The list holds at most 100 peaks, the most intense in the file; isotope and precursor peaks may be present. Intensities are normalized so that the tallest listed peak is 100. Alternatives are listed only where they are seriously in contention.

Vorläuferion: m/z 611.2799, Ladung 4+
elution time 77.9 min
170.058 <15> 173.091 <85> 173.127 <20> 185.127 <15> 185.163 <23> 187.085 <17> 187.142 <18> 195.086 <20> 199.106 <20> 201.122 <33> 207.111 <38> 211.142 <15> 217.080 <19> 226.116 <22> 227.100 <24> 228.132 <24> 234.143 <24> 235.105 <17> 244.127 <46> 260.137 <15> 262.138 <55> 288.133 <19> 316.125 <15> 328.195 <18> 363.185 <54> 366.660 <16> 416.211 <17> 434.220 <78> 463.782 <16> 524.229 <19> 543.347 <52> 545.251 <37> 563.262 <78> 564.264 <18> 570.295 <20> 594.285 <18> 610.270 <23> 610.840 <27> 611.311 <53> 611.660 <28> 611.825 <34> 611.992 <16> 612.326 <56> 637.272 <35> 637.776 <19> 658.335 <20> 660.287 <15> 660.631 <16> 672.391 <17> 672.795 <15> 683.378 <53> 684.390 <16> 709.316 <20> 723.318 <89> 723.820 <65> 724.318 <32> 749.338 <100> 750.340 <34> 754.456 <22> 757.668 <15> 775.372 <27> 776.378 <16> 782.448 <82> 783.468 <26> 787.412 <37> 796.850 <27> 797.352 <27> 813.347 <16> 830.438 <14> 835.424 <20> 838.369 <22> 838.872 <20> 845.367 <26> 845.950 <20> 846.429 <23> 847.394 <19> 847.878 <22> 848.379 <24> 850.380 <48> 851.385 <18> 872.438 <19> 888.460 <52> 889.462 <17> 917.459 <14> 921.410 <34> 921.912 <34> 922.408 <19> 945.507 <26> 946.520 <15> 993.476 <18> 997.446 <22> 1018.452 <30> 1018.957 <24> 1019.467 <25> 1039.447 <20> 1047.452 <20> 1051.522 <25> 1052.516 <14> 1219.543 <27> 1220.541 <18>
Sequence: TAAYGHFGREEPEFTWEATDK
Probability correct: 99%
Alternatives: none close
PTMs: none | Formula: C110H152N28O36 | Intensity explained: 51% | Cleavages seen: 14 of 20 | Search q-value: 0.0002 | Neutral mass: 2441.090 Da | Order taken from the database: T1-A2, G8-E11, P12-E13, D20-K21
Fragment annotation:
| m/z | ion |
|---|---|
| 262.138 | y(2) |
| 363.185 | y(3) |
| 434.220 | y(4) |
| 563.262 | y(5) |
| 749.338 | y(6) |
| 850.380 | y(7) |
| 997.446 | y(8) |
| 847.878 | y(14)++ |
| 921.410 | y(15)++ |
| 660.287 | y(16)+++ |
| 1018.452 | y(17)++ |
| 173.091 | b(2) |
| 244.127 | b(3) |
| 1219.543 | b(11) |
| 723.318 | b(13)++ |
| 796.850 | b(14)++ |
| 416.211 | y(4)-H2O |
| 545.251 | y(5)-H2O |
| 366.660 | y(6)-NH3++ |
| 226.116 | b(3)-H2O |
| 838.369 | b(15)-H2O++ |
| 195.086 | internal GH |
| 199.106 | internal EP-CO |
| 207.111 | internal AY-CO |
| 217.080 | internal TD |
| 227.100 | internal EP |
| 235.105 | internal AY |
| 260.137 | internal TW-CO |
| 288.133 | internal TW |
| 316.125 | internal WE |
| 564.264 | y(5) M+1 |
| 723.820 | b(13)++ M+1 |
| 724.318 | b(13)++ M+2 |
| 750.340 | y(6) M+1 |
| 797.352 | b(14)++ M+1 |
| 838.872 | b(15)-H2O++ M+1 |
| 848.379 | y(14)++ M+1 |
| 851.385 | y(7) M+1 |
| 921.912 | y(15)++ M+1 |
| 922.408 | y(15)++ M+2 |
| 1018.957 | y(17)++ M+1 |
| 1019.467 | y(17)++ M+2 |
| 1220.541 | b(11) M+1 |
Further peaks fit a co-eluting peptide: AADGRVLVYTDEPLVSK/3 at m/z 611.66, with y(2) 234.143, y(5) 543.347, b(6) 570.295, b(7) 683.378, b(8) 782.448, y(7) 787.412, y(8) 888.460, b(9) 945.507, y(9) 1051.522

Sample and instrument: Protein digestion was performed with trypsin. Instrument = Q Exactive Plus; fragmentation = HCD.